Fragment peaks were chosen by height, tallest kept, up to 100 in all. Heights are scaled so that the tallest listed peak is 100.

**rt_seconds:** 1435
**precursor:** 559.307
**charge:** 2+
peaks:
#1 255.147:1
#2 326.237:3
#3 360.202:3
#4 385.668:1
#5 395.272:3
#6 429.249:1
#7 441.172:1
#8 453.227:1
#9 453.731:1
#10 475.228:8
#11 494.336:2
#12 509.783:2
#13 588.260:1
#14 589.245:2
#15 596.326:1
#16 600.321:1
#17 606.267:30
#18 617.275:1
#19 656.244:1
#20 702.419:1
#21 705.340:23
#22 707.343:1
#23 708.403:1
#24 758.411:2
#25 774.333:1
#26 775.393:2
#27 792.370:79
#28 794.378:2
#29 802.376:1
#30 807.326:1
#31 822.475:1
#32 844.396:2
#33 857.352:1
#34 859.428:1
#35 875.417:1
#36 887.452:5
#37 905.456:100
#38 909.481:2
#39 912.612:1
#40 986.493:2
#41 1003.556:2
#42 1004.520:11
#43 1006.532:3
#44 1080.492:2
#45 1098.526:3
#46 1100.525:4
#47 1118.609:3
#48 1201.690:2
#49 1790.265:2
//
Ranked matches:
- IVISVMDGQR, probability 0.99
Monoisotopic mass: 1116.5961 Da; Share of listed intensity explained: 83%; Backbone bonds with an ion: 7 of 9; Measured neutral mass: 1116.599 Da
Ions assigned:
y8	905.456
y7	792.370
y5	606.267
y6	705.340
y9	1004.520
y4	475.228
y8-H2O	887.452
y3	360.202
b4-H2O	395.272
y9-H2O	986.493
b5-H2O	494.336
b7	758.411
y5-NH3	589.245
y5-H2O	588.260
y8++	453.227

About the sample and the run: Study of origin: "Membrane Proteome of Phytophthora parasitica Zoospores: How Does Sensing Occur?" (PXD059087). The sample was taken from Phytophthora nicotianae. The sample: material: zoospore flagella membrane fraction; time: zoospore stage; medium: V8 liquid medium, then 2% water agar for 7 days, zoospores released in water; extract: membrane-enriched (Mem-PER), SDS-PAGE gel band in-gel tryptic digest. Digestion enzyme: trypsin. The experiment used timsTOF Pro as its mass spectrometer.